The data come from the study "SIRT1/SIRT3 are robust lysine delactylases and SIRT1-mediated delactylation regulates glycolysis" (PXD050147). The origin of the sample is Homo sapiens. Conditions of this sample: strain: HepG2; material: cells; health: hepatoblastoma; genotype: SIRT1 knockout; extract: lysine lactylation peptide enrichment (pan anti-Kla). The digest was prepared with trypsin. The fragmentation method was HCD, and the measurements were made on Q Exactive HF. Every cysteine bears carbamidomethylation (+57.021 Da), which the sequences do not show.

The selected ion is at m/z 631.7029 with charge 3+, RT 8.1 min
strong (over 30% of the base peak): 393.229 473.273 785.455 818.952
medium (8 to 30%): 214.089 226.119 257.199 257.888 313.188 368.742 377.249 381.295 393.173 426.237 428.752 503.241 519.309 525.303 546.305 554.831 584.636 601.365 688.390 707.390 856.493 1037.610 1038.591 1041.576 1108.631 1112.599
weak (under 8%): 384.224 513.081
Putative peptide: KKPQK[Lactyl]VAGGAAPSKPASAK, probability 0.35
Precursor neutral mass: 1892.087 Da
Ion assignments: internal-PQ 226.119, b(2) 257.199, internal-PSK 313.188, y(8)-18^2+ 384.224, y(8)^2+ 393.229, internal-PQK[Lactyl] 426.237, y(9)^2+ 428.752, y(5) 473.273, b(10)^2+ 519.309, internal-PQK[Lactyl]V 525.303, b(11)-17^2+ 546.305, b(11)^2+ 554.831, y(6) 601.365, y(7) 688.390, y(8) 785.455, y(17)^2+ 818.952, y(9) 856.493, b(10) 1037.610, y(12) 1041.576, b(11) 1108.631, y(13) 1112.599